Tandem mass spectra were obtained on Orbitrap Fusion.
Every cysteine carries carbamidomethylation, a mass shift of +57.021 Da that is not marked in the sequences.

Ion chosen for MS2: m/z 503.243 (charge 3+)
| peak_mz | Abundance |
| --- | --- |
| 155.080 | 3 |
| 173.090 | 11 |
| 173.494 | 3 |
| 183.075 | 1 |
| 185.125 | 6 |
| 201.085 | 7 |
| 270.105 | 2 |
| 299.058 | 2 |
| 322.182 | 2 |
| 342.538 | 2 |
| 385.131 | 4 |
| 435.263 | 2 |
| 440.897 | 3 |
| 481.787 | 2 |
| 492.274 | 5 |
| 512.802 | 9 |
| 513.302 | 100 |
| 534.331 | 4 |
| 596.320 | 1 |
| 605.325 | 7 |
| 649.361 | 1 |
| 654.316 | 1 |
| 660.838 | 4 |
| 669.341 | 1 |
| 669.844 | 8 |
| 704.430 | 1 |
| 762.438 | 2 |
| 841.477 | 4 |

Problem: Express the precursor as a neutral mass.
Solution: M = (m/z − 1.00728) × 3 = 1506.707 Da.

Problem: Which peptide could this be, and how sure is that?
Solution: AES(+79.97)DPR(+10.01)LDVLHR(+10.01)
Probability correct: 99%
Other possibilities: nothing close

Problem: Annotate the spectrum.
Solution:
ion	m/z
a2	173.090
b2-H2O	183.075
y1	185.125
b2	201.085
b3-H3PO4	270.105
y2	322.182
b4-H3PO4	385.131
y3	435.263
int(DPR(+10.01)L)	492.274
y8++	513.302
y4	534.331
y10-H3PO4++	605.325
y5	649.361
y10++	654.316
y11-H3PO4++	669.844
int(PR(+10.01)LDVL)	704.430
y6	762.438

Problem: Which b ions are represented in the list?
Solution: b2.

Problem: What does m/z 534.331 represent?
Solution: m/z 534.331 corresponds to y4, i.e. the last 4 residues (VLHR), charge 1+.

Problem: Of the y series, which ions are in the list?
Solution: y1, y2, y3, y4, y5, y6, y8 and y10.

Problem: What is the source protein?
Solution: Centrosome-associated protein 350 (CEP350, Q5VT06), residues 471 to 482.